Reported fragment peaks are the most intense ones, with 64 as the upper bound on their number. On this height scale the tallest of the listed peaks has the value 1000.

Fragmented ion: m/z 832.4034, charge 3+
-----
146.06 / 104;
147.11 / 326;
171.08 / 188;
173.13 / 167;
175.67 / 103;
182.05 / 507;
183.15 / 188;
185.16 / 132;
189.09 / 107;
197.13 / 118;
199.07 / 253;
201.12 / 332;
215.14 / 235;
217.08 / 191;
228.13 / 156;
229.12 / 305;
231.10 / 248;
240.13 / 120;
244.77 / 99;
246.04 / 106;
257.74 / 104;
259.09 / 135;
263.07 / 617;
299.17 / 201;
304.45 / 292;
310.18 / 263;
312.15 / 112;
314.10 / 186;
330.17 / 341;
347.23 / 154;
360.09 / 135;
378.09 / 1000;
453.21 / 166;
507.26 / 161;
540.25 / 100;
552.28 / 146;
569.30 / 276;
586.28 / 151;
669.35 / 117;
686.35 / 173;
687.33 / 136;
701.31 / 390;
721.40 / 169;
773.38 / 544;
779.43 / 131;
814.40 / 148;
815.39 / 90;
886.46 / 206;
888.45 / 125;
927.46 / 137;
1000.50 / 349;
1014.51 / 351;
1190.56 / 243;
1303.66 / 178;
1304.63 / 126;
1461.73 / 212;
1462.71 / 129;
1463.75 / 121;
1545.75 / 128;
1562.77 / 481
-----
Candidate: DM(ox)DLTEVITGTLW(kyn)NLSSHDSIK - 90%
Modified residues: oxidation on M2 and oxidation to kynurenine on W13
Elemental formula: C106H171N27O40S
Mass error: -0.5 ppm
Organism: Homo sapiens
Stretches of unproven order: D1-M2, L4-I8, G10-T11, L12-W13, S17-D19, S20-I21
Ion assignments:
-----
146.06 / 104 "none";
147.11 / 326 "y1";
171.08 / 188 "none";
173.13 / 167 "none";
175.67 / 103 "none";
182.05 / 507 "none";
183.15 / 188 "none";
185.16 / 132 "none";
189.09 / 107 "none";
197.13 / 118 "none";
199.07 / 253 "b2-64";
201.12 / 332 "none";
215.14 / 235 "none";
217.08 / 191 "none";
228.13 / 156 "none";
229.12 / 305 "none";
231.10 / 248 "none";
240.13 / 120 "none";
244.77 / 99 "none";
246.04 / 106 "none";
257.74 / 104 "none";
259.09 / 135 "none";
263.07 / 617 "b2";
299.17 / 201 "none";
304.45 / 292 "none";
310.18 / 263 "none";
312.15 / 112 "int(DLT-18)";
314.10 / 186 "b3-64";
330.17 / 341 "int(DLT)";
347.23 / 154 "y3";
360.09 / 135 "b3-18";
378.09 / 1000 "b3";
453.21 / 166 "int(HDSI)";
507.26 / 161 "none";
540.25 / 100 "none";
552.28 / 146 "none";
569.30 / 276 "none";
586.28 / 151 "none";
669.35 / 117 "none";
686.35 / 173 "y6";
687.33 / 136 "none";
701.31 / 390 "none";
721.40 / 169 "none";
773.38 / 544 "y7";
779.43 / 131 "none";
814.40 / 148 "none";
815.39 / 90 "none";
886.46 / 206 "y8";
888.45 / 125 "none";
927.46 / 137 "none";
1000.50 / 349 "y9";
1014.51 / 351 "none";
1190.56 / 243 "none";
1303.66 / 178 "y11";
1304.63 / 126 "none";
1461.73 / 212 "y13";
1462.71 / 129 "none";
1463.75 / 121 "none";
1545.75 / 128 "y14-17";
1562.77 / 481 "y14"
-----

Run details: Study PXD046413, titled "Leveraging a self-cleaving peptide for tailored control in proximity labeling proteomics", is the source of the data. Sample from Homo sapiens. Sample details: material: cells; extract: streptavidin pull-down of biotinylated proteins. enzyme=trypsin. Which instrument? Q Exactive HF. Peaks come from MaxQuant's processed lists, in which most multiply charged fragments are given as 1+.